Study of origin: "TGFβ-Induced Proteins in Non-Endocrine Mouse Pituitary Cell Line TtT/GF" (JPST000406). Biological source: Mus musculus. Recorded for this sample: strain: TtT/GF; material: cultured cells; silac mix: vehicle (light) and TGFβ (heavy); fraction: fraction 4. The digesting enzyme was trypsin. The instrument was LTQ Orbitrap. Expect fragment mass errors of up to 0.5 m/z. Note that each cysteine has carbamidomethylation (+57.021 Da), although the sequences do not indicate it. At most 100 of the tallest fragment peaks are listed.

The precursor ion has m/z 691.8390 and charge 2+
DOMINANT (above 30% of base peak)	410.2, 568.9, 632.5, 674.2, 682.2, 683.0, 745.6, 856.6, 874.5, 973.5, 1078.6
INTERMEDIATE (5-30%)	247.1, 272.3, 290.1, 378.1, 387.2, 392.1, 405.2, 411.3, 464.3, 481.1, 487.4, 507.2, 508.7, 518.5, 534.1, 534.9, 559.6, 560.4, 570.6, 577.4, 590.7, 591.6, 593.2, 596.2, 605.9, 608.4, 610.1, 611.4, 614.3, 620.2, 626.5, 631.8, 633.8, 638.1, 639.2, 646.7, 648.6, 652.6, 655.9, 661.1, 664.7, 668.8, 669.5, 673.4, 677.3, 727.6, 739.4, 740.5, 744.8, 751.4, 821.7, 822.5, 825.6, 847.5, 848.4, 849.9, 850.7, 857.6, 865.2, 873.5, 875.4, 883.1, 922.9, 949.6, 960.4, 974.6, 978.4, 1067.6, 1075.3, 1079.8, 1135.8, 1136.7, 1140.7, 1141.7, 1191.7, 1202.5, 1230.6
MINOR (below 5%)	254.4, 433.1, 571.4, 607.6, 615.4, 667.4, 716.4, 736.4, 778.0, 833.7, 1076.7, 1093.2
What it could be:
#1 MDYVEINIDHK[Label:13C(6)] | 0.99
Modified residues: a heavy SILAC label on K11 | Molecular formula: C54[13C]6H93N15O20S | Monoisotopic mass: 1381.6643 Da | Intensity explained: 49% | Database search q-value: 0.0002 | Protein's organism: Mus musculus | Residues the ladder does not order: none
Ions assigned: 290.1 = y2, 405.2 = y3, 518.5 = y4, 632.5 = y5, 745.6 = y6, 874.5 = y7, 973.5 = y8, 487.4 = y8²⁺, 1136.7 = y9, 568.9 = y9²⁺, 626.5 = y10²⁺, 247.1 = b2, 410.2 = b3, 638.1 = b5, 751.4 = b6, 865.2 = b7, 978.4 = b8, 1230.6 = b10, 272.3 = y2-H2O, 387.2 = y3-H2O, 614.3 = y5-H2O, 392.1 = b3-H2O, 620.2 = b5-H2O, 847.5 = b7-H2O, 848.4 = b7-NH3, 960.4 = b8-H2O, 481.1 = a4, 683.0 = p-H2O²⁺, 411.3 = b3 13C, 639.2 = b5 13C, 875.4 = y7 13C, 974.6 = y8 13C